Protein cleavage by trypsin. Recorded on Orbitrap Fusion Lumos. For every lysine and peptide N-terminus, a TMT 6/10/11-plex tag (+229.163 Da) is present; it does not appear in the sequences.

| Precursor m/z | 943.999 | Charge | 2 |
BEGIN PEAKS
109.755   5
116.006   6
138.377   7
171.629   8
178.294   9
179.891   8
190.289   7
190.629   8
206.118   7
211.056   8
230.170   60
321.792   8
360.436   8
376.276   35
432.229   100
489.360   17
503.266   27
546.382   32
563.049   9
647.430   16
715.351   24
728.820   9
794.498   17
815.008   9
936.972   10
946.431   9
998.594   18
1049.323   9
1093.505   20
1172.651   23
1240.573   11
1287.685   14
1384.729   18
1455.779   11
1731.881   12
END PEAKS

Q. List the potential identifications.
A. SDAPDSSGFFTGLK
Chance of being right: 99%

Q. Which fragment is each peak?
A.
- 230.170: cleaved tag
- 376.276: y(1)
- 432.229: b(2)
- 489.360: y(2)
- 503.266: b(3)
- 546.382: y(3)
- 647.430: y(4)
- 715.351: b(5)
- 794.498: y(5)
- 946.431: b(8)
- 998.594: y(7)
- 1093.505: b(9)
- 1172.651: y(9)
- 1240.573: b(10)
- 1287.685: y(10)
- 1384.729: y(11)
- 1455.779: y(12)

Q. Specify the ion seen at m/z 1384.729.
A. It is y(11) at m/z 1384.729: the last 11 residues (PDSSGFFTGLK), charge 1+.